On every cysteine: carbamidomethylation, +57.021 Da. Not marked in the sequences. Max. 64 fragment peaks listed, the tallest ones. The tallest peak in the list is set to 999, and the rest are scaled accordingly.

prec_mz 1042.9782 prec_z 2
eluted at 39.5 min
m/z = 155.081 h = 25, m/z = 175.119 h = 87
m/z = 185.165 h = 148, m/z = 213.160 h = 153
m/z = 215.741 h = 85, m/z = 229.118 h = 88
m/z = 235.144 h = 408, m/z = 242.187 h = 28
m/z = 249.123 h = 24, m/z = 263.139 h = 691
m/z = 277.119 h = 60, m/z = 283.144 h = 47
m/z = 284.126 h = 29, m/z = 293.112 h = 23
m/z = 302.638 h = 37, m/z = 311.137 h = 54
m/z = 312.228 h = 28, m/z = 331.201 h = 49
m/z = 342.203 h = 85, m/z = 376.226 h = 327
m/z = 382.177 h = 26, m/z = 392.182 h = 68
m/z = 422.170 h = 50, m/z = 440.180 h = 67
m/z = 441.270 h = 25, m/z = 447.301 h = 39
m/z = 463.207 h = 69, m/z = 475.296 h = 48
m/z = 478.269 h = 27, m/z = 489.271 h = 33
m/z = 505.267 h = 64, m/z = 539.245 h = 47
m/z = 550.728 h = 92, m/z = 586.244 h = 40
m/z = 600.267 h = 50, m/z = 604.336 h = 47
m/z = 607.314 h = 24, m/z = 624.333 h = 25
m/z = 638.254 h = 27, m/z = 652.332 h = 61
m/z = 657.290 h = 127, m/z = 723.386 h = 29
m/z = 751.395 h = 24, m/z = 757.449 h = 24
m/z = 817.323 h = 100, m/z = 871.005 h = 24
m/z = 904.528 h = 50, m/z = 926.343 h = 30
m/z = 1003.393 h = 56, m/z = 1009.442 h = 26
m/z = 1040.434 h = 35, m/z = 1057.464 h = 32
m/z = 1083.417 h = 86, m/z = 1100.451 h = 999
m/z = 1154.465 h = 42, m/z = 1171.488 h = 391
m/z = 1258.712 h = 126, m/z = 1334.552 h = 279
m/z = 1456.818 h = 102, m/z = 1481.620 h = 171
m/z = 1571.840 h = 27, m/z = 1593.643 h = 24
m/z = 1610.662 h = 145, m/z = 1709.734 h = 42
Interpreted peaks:
- y1, 175.119
- y3, 463.207
- y4, 600.267
- y5, 657.290
- y6, 817.323
- y7, 1003.393
- y8, 1100.451
- y8++, 550.728
- y9, 1171.488
- y9++, 586.244
- y10, 1334.552
- y11, 1481.620
- y12, 1610.662
- y13, 1709.734
- b2, 263.139
- b3, 376.226
- b4, 475.296
- b5, 604.336
- b6, 751.395
- y8-NH3, 1083.417
- y9-NH3, 1154.465
- y12-NH3, 1593.643
- a2, 235.144
- int. VL-CO, 185.165
- int. VL, 213.160
- int. VE, 229.118
- int. EF-CO, 249.123
- int. EF, 277.119
- int. FY-CO, 283.144
- int. FY, 311.137
- int. VLV, 312.228
- int. LVE, 342.203
- int. FYA, 382.177
- int. EFY-H2O, 422.170
- int. EFY, 440.180
- int. VLVE, 441.270
- int. LVEF, 489.271
- int. PWCGH, 638.254
Suggested sequence: YVLVEFYAPWCGHCQR
Est. probability: 0.99
Close rivals: none found
Modifications: only the fixed ones
Chemical formula: C96H133N25O24S2
Calculated monoisotopic mass: 2083.9397 Da
Mass error: +1.0 ppm
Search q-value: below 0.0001
Taxon: Echinococcus multilocularis
Neutral mass: 2083.942 Da

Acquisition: Sample from Echinococcus multilocularis. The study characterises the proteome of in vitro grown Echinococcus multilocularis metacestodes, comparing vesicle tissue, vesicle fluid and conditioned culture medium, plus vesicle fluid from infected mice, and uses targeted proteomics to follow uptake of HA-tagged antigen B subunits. The enzyme used for digestion was trypsin. Acquired with HCD fragmentation.